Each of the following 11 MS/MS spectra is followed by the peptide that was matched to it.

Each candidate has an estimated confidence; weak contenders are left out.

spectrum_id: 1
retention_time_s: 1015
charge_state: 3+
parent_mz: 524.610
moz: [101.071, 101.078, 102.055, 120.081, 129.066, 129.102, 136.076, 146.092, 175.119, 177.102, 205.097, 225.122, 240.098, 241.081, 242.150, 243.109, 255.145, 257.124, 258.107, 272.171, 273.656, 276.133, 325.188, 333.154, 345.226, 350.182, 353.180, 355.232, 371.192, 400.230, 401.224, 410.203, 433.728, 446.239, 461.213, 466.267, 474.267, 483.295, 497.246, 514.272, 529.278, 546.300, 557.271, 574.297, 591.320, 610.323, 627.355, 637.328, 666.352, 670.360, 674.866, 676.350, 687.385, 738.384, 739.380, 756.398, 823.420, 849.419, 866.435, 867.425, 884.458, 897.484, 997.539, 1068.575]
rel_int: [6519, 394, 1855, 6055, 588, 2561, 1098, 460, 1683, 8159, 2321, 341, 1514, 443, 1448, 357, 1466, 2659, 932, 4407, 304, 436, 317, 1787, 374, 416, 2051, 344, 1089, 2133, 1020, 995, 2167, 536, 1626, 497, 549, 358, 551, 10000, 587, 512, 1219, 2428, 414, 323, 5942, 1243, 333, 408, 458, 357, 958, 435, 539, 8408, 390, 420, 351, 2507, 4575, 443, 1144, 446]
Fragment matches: [(175.119, "y(1) +R"), (272.171, "y(2) +P"), (400.230, "y(3) +Q"), (514.272, "y(4) +N"), (627.355, "y(5) +L"), (756.398, "y(6) +E"), (884.458, "y(7) +Q"), (997.539, "y(8) +L"), (205.097, "b(2) +GF"), (333.154, "b(3) +Q"), (461.213, "b(4) +Q"), (574.297, "b(5) +L"), (687.385, "b(6) +L"), (255.145, "y(2)-NH3"), (497.246, "y(4)-NH3"), (610.323, "y(5)-NH3"), (738.384, "y(6)-H2O"), (867.425, "y(7)-NH3"), (433.728, "y(7)-H2O²⁺"), (674.866, "y(11)-H2O²⁺"), (557.271, "b(5)-NH3"), (670.360, "b(6)-NH3"), (177.102, "a(2)"), (546.300, "a(5)"), (240.098, "int(QE-H2O)"), (242.150, "int(QL)"), (243.109, "int(NQ)"), (257.124, "int(QQ)"), (258.107, "int(QE)"), (276.133, "int(FQ)"), (353.180, "int(LQE-H2O)"), (355.232, "int(QLL)"), (371.192, "int(LQE)"), (483.295, "int(QQLL)"), (101.071, "imm. Q"), (102.055, "imm. E"), (120.081, "imm. F")]
Best candidate: GFQQLLQELNQPR selected as M+1
Match confidence: 90%
Not ruled out: none close

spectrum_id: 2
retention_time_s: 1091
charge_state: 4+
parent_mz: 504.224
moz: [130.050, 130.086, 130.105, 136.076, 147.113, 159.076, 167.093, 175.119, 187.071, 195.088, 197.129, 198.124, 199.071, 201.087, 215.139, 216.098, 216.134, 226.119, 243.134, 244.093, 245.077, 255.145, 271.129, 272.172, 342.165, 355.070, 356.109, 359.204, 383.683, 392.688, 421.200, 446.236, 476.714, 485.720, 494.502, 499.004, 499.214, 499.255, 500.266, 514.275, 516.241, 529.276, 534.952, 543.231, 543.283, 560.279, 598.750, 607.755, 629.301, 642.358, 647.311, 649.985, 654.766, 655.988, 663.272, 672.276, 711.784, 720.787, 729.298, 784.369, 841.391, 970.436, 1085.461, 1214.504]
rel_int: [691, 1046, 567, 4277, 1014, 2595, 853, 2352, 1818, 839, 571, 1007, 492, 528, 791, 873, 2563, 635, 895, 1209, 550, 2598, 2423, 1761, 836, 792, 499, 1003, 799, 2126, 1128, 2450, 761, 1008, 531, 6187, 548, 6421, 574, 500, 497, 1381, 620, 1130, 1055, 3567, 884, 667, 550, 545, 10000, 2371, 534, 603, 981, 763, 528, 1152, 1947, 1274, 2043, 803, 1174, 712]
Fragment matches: [(175.119, "y(1) +R"), (272.172, "y(2) +P"), (359.204, "y(3) +S"), (446.236, "y(4) +S"), (560.279, "y(5) +N"), (647.311, "y(6) +S"), (784.369, "y(7) +H"), (392.688, "y(7)²⁺"), (841.391, "y(8) +G"), (421.200, "y(8)²⁺"), (970.436, "y(9) +E"), (485.720, "y(9)²⁺"), (1085.461, "y(10) +D"), (543.231, "y(10)²⁺"), (1214.504, "y(11) +E"), (607.755, "y(11)²⁺"), (672.276, "y(12)²⁺ +E"), (729.298, "y(13)²⁺ +N"), (271.129, "b(2) +[Acetyl]-ID"), (342.165, "b(3) +A"), (255.145, "y(2)-NH3"), (629.301, "y(6)-H2O"), (383.683, "y(7)-H2O²⁺"), (476.714, "y(9)-H2O²⁺"), (598.750, "y(11)-H2O²⁺"), (663.272, "y(12)-H2O²⁺"), (720.787, "y(13)-NH3²⁺"), (243.134, "a(2)"), (159.076, "int(AS)"), (167.093, "int(GH-CO)"), (187.071, "int(DA)"), (195.088, "int(GH)"), (198.124, "int(SK-H2O)"), (216.098, "int(NE-CO)"), (216.134, "int(SK)"), (244.093, "int(NE)"), (245.077, "int(ED)")]
Best candidate: [Acetyl]-IDASKNEEDEGHSNSSPR
Match confidence: 99%
Not ruled out: none close

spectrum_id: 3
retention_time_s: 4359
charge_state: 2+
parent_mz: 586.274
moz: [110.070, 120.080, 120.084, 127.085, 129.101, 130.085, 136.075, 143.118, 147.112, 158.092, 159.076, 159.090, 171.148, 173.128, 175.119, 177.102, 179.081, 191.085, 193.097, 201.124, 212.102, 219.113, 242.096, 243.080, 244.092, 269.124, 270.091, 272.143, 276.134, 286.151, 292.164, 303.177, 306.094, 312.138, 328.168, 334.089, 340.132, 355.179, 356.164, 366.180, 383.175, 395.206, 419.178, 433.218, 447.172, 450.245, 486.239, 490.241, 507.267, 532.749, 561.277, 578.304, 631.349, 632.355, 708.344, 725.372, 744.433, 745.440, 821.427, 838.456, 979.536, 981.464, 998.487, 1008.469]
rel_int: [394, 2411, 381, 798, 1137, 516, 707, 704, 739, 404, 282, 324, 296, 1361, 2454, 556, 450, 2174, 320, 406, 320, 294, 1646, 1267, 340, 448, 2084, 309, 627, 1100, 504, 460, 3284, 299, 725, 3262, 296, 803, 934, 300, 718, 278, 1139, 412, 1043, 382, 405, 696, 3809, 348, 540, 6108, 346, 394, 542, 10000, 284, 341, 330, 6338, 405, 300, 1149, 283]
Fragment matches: [(175.119, "y(1) +R"), (303.177, "y(2) +Q"), (450.245, "y(3) +F"), (507.267, "y(4) +G"), (578.304, "y(5) +A"), (725.372, "y(6) +F"), (838.456, "y(7) +L"), (998.487, "y(8) +C[Carbamidomethyl]"), (334.089, "b(2) +[Acetyl]-MC[Carbamidomethyl]"), (447.172, "b(3) +L"), (158.092, "y(1)-NH3"), (286.151, "y(2)-NH3"), (433.218, "y(3)-NH3"), (490.241, "y(4)-NH3"), (561.277, "y(5)-NH3"), (708.344, "y(6)-NH3"), (821.427, "y(7)-NH3"), (981.464, "y(8)-NH3"), (306.094, "a(2)"), (419.178, "a(3)"), (219.113, "int(FA)"), (276.134, "int(FQ)"), (120.080, "imm. F")]
Best candidate: [Acetyl]-MC[Carbamidomethyl]LFAGFQR
Match confidence: 99%
Not ruled out: none close

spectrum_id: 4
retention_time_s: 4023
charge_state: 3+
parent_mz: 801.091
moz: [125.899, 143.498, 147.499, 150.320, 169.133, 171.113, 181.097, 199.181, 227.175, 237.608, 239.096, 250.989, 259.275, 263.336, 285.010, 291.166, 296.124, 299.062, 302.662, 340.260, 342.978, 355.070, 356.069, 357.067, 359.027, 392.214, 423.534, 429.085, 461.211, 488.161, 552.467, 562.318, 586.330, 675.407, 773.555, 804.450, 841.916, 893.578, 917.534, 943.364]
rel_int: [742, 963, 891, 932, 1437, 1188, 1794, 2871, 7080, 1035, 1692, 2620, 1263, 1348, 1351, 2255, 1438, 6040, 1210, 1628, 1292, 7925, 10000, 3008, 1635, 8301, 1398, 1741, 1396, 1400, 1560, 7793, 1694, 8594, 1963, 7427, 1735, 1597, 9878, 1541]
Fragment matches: [(291.166, "y(3) +GSK"), (392.214, "y(4) +T"), (562.318, "y(6) +GI"), (675.407, "y(7) +L"), (804.450, "y(8) +E"), (917.534, "y(9) +L"), (227.175, "b(2) +IL"), (340.260, "b(3) +L"), (586.330, "b(5) +MD"), (199.181, "a(2)"), (171.113, "int(LG)"), (488.161, "int(NEED)")]
Best candidate: ILLMDLNEEDPTVLELGITGSK selected as M+1
Match confidence: 90%
Not ruled out: none close

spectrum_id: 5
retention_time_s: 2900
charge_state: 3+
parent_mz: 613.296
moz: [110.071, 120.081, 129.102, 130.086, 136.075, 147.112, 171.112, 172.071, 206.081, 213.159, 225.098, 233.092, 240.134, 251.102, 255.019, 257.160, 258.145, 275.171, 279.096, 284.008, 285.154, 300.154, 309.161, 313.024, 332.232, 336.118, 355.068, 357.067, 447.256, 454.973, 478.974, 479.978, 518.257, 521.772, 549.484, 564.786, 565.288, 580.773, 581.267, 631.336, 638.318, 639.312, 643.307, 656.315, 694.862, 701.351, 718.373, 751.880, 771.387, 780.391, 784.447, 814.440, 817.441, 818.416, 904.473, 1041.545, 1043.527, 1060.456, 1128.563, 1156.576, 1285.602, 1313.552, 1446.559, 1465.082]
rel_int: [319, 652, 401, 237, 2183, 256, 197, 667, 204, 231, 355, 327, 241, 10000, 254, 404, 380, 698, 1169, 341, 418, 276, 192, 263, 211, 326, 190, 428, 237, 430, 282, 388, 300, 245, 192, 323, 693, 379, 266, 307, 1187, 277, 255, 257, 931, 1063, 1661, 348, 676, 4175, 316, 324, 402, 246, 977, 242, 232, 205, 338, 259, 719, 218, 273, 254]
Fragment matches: [(147.112, "y(1) +K"), (275.171, "y(2) +Q"), (518.257, "y(4) +NE"), (631.336, "y(5) +L"), (718.373, "y(6) +S"), (817.441, "y(7) +V"), (904.473, "y(8) +S"), (1128.563, "y(10) +SH"), (564.786, "y(10)²⁺"), (638.318, "y(11)²⁺ +F"), (694.862, "y(12)²⁺ +L"), (751.880, "y(13)²⁺ +N"), (780.391, "y(14)²⁺ +G"), (279.096, "b(2) +DY"), (336.118, "b(3) +G"), (129.102, "y(1)-H2O"), (130.086, "y(1)-NH3"), (257.160, "y(2)-H2O"), (258.145, "y(2)-NH3"), (701.351, "y(6)-NH3"), (771.387, "y(14)-H2O²⁺"), (251.102, "a(2)"), (172.071, "int(GN)"), (225.098, "int(SH)"), (285.154, "int(GNL)"), (110.071, "imm. H"), (120.081, "imm. F"), (136.075, "imm. Y")]
Best candidate: DYGNLFSHSVSLNEQK
Match confidence: 99%
Not ruled out: none close

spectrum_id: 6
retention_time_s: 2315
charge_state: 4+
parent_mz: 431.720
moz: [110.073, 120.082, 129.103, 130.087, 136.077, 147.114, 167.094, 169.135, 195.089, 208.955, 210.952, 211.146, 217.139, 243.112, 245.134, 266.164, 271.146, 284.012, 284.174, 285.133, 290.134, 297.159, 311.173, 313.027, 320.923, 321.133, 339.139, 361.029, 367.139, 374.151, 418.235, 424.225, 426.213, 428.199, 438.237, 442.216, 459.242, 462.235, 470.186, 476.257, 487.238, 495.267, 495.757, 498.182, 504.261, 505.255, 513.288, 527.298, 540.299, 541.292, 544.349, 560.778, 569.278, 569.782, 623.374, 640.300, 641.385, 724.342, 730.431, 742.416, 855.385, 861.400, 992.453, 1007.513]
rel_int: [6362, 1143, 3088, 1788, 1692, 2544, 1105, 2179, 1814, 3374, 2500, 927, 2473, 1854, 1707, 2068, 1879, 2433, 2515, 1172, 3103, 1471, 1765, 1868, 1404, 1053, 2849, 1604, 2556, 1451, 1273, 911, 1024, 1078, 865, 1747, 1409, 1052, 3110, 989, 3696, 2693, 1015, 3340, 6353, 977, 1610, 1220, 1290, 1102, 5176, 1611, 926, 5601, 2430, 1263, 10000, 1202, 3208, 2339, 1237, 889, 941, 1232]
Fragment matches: [(147.114, "y(1) +K"), (284.174, "y(2) +H"), (641.385, "y(5) +PLF"), (418.235, "y(7)²⁺ +GH"), (1007.513, "y(9) +GD"), (504.261, "y(9)²⁺"), (569.782, "y(10)²⁺ +M"), (245.134, "b(2) +LM"), (487.238, "b(5) +ANG"), (129.103, "y(1)-H2O"), (130.087, "y(1)-NH3"), (266.164, "y(2)-H2O"), (527.298, "y(4)-NH3"), (560.778, "y(10)-H2O²⁺"), (569.278, "b(6)-NH3"), (217.139, "a(2)"), (459.242, "a(5)"), (243.112, "int(ANG)"), (367.139, "int(GDGH)"), (374.151, "int(MANG)"), (110.073, "imm. H"), (120.082, "imm. F")]
Best candidate: LMANGVMGDGHPLFHK
Match confidence: 99%
Not ruled out: none close

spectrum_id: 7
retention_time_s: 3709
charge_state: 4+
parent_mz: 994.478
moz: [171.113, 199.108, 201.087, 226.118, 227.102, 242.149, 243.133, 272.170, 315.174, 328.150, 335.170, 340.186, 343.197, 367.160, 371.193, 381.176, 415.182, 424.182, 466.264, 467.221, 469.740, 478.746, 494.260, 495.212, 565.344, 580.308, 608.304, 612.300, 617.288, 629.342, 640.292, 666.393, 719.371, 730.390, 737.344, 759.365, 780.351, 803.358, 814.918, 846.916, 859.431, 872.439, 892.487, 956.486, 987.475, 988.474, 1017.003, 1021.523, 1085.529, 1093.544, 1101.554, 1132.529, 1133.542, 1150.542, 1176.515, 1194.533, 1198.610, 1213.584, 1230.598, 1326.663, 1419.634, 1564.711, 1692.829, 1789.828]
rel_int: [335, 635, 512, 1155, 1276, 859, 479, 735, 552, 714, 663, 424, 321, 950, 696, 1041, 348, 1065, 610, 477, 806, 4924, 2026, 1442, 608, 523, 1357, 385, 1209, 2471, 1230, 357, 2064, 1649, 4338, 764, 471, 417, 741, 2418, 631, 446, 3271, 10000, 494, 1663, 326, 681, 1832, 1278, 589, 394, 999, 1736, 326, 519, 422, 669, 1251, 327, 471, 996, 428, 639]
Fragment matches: [(272.170, "y(2) +PR"), (629.342, "y(5) +PM[Oxidation]L"), (315.174, "y(5)²⁺"), (730.390, "y(6) +T"), (859.431, "y(7) +E"), (956.486, "y(8) +P"), (478.746, "y(8)²⁺"), (1085.529, "y(9) +E"), (1198.610, "y(10) +L"), (1326.663, "y(12) +GA"), (1692.829, "y(16)"), (846.916, "y(16)²⁺"), (1093.544, "y(21)²⁺"), (171.113, "b(2) +GL"), (242.149, "b(3) +A"), (371.193, "b(4) +E"), (612.300, "b(7) +PGS"), (759.365, "b(8) +F"), (987.475, "b(10) +LD"), (1150.542, "b(11) +Y"), (1564.711, "b(15)"), (1789.828, "b(17) +PQ"), (565.344, "y(5)-CH4SO"), (666.393, "y(6)-CH4SO"), (892.487, "y(8)-CH4SO"), (469.740, "y(8)-H2O²⁺"), (1021.523, "y(9)-CH4SO"), (814.918, "y(16)-CH4SO²⁺"), (1132.529, "b(11)-H2O"), (343.197, "a(4)"), (199.108, "int(TP)"), (201.087, "int(AE)"), (226.118, "int(PQ)"), (227.102, "int(EP)"), (243.133, "int(EL)"), (328.150, "int(TEP)"), (340.186, "int(PEL)"), (367.160, "int(PPGD)"), (381.176, "int(PGPE)"), (415.182, "int(PSTE)"), (424.182, "int(PPGDG)"), (494.260, "int(PGPEL)"), (617.288, "int(PGSFLD)"), (640.292, "int(PSTEPQ)")]
Best candidate: GLAEPGSFLDYPSTEPQPGPELPPGDGALEPETPM[Oxidation]LPR
Match confidence: 99%
Not ruled out: none close

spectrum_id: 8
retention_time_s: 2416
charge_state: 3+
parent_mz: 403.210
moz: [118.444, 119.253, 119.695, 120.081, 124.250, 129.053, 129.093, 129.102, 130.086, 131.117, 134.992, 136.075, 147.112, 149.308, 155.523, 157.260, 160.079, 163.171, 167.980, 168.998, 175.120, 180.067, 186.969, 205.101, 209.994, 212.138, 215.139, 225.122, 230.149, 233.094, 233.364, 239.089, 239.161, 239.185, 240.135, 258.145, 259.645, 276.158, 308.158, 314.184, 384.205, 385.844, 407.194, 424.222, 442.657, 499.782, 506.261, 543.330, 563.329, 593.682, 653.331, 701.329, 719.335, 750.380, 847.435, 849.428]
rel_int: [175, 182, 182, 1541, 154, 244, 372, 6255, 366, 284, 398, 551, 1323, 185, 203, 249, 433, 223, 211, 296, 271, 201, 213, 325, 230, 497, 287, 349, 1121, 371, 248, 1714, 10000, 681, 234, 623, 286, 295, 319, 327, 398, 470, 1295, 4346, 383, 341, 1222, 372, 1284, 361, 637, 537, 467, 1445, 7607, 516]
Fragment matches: [(147.112, "y(1) +K"), (407.194, "y(3) +ME"), (506.261, "y(4) +V"), (653.331, "y(5) +F"), (750.380, "y(6) +P"), (847.435, "y(7) +P"), (424.222, "y(7)²⁺"), (233.094, "b(2) +MT"), (129.102, "y(1)-H2O"), (130.086, "y(1)-NH3"), (258.145, "y(2)-H2O"), (205.101, "a(2)"), (701.329, "int(PPFVME)"), (120.081, "imm. F")]
Best candidate: MTKPPFVMEK
Match confidence: 99%
Not ruled out: none close

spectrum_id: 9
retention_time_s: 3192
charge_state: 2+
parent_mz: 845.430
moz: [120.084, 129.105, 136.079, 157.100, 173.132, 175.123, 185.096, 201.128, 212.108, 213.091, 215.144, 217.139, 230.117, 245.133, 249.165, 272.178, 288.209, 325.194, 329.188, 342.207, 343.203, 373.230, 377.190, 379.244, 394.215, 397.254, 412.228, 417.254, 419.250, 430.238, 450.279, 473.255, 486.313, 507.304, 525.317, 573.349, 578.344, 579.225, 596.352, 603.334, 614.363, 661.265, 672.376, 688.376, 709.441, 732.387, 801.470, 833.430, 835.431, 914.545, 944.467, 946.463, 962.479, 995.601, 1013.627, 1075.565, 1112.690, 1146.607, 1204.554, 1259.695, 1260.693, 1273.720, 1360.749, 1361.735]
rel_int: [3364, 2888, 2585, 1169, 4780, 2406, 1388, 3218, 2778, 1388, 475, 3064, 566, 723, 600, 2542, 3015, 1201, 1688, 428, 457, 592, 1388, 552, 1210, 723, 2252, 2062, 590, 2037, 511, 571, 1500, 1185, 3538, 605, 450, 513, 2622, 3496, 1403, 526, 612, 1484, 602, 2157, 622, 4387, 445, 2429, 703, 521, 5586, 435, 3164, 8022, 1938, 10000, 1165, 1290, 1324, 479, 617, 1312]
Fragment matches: [(175.123, "y(1) +R"), (288.209, "y(2) +L"), (417.254, "y(3) +E"), (603.334, "y(4) +W"), (732.387, "y(5) +E"), (833.430, "y(6) +T"), (962.479, "y(7) +E"), (1075.565, "y(8) +L"), (1146.607, "y(9) +A"), (1259.695, "y(10) +L"), (201.128, "b(2) +SL"), (329.188, "b(3) +Q"), (430.238, "b(4) +T"), (614.363, "b(6) +LA"), (944.467, "y(7)-H2O"), (412.228, "b(4)-H2O"), (525.317, "b(5)-H2O"), (596.352, "b(6)-H2O"), (709.441, "b(7)-H2O"), (173.132, "a(2)"), (1260.693, "y(10) isotope")]
Best candidate: SLQTLALETEWELR selected as M+1
Match confidence: 90%
Not ruled out: none close

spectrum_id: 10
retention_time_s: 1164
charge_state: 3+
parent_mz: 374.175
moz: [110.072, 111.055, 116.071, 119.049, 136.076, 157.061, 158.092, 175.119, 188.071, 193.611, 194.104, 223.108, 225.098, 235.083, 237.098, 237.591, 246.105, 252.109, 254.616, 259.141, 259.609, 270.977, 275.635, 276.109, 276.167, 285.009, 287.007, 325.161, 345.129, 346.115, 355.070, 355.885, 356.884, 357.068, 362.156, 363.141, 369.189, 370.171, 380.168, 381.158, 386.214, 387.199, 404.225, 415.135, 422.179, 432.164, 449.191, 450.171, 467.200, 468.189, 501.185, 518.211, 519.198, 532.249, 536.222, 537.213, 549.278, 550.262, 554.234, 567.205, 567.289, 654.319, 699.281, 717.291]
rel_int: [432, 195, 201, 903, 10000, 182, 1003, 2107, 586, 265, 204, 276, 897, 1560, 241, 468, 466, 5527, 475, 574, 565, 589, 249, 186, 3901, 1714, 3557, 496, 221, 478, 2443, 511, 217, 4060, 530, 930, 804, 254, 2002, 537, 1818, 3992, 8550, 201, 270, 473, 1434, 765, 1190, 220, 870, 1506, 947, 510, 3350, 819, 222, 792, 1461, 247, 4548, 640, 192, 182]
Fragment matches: [(175.119, "y(1) +R"), (276.167, "y(2) +T"), (404.225, "y(3) +Q"), (567.289, "y(4) +Y"), (654.319, "y(5) +S"), (252.109, "b(2) +NH"), (380.168, "b(3) +Q"), (467.200, "b(4) +S"), (554.234, "b(5) +S"), (717.291, "b(6) +Y"), (158.092, "y(1)-NH3"), (259.141, "y(2)-NH3"), (386.214, "y(3)-H2O"), (387.199, "y(3)-NH3"), (193.611, "y(3)-H2O²⁺"), (194.104, "y(3)-NH3²⁺"), (549.278, "y(4)-H2O"), (550.262, "y(4)-NH3"), (275.635, "y(4)-NH3²⁺"), (235.083, "b(2)-NH3"), (362.156, "b(3)-H2O"), (363.141, "b(3)-NH3"), (449.191, "b(4)-H2O"), (450.171, "b(4)-NH3"), (225.098, "b(4)-H2O²⁺"), (536.222, "b(5)-H2O"), (699.281, "b(6)-H2O"), (110.072, "imm. H"), (136.076, "imm. Y")]
Best candidate: NHQSSYQTR
Match confidence: 99%
Not ruled out: none close

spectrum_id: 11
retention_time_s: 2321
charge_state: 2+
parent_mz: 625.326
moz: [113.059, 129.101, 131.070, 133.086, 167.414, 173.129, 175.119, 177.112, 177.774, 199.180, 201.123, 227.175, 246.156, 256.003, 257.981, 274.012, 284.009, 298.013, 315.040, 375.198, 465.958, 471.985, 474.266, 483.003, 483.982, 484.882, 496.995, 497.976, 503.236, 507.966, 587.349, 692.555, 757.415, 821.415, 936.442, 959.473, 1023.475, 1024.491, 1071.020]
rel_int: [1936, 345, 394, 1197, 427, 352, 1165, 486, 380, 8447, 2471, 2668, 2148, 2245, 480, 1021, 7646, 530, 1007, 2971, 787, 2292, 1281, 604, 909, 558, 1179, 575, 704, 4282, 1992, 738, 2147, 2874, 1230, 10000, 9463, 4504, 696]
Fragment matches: [(175.119, "y(1) +R"), (246.156, "y(2) +A"), (375.198, "y(3) +E"), (474.266, "y(4) +V"), (587.349, "y(5) +L"), (821.415, "y(7) +SM[Oxidation]"), (936.442, "y(8) +D"), (1023.475, "y(9) +S"), (227.175, "b(2) +LL"), (757.415, "y(7)-CH4SO"), (959.473, "y(9)-CH4SO"), (503.236, "y(9)-H2O²⁺"), (199.180, "a(2)"), (173.129, "int(LS-CO)"), (201.123, "int(LS)")]
Best candidate: LLSDSM[Oxidation]LVEAR
Match confidence: 99%
Not ruled out: none close

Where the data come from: The biological material was derived from Homo sapiens. The enzyme used for digestion was trypsin. MS/MS fragmentation: HCD.